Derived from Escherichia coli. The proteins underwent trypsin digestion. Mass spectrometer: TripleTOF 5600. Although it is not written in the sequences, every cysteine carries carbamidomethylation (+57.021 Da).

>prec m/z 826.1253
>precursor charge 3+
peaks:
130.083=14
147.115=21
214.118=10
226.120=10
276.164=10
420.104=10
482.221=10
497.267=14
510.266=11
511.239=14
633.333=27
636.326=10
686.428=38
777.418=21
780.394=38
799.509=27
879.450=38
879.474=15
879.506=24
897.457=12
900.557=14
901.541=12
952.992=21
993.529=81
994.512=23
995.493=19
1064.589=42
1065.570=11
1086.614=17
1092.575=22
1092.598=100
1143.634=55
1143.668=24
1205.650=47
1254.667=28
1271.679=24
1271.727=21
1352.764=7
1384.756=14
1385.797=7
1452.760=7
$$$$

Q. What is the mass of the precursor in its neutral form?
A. From (m/z − 1.00728) × 3 we get 2475.354 Da.

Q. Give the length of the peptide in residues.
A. 22 residues long.

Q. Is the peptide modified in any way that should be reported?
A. No, none.

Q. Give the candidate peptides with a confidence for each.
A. RVVYDFVNVIQGDATLNQALIK, 0.99

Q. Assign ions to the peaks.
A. b8 993.529 | y11 1143.634 | b10 1205.650 | a9 1064.589 | y6 686.428 | b6 780.394 | y12-NH3 1254.667 | b5 633.333 | y7 799.509 | y12 1271.679 | b9 1092.575 | y1 147.115 | b17++ 952.992 | y10 1086.614 | b7 879.474 | y8 900.557 | b8++ 497.267 | y13 1384.756 | internal-VN 214.118

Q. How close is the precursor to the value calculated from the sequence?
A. m/z (calc) = 826.1235; error = +2.2 ppm.